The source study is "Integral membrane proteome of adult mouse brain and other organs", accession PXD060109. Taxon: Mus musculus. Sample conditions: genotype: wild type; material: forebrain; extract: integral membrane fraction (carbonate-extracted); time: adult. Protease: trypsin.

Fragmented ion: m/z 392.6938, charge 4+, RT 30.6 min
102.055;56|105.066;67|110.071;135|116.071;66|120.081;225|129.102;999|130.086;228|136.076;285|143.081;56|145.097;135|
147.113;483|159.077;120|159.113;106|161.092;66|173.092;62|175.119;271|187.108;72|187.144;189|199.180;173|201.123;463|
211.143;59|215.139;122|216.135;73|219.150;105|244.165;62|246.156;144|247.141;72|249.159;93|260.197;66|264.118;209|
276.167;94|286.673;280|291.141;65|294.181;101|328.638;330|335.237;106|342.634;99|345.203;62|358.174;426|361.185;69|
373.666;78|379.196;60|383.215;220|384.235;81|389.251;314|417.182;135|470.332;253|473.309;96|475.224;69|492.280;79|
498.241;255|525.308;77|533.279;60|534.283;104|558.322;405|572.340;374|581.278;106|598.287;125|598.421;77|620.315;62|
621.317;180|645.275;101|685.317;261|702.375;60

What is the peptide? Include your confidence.
SKYLATASTM[Oxidation]DHAR
Estimated confidence: high, 99%
Lower-ranked matches: n/a

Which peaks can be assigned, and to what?
y1 = 175.12 | y2 = 246.16 | y3 = 383.22 | y4 = 498.24 | y5 = 645.28 | y6++ = 373.67 | y7++ = 417.18 | b2 = 216.14 | b3 = 379.20 | b4 = 492.28 | y5-CH4SO = 581.28 | b3-H2O = 361.19 | imm H = 110.07 | imm Y = 136.08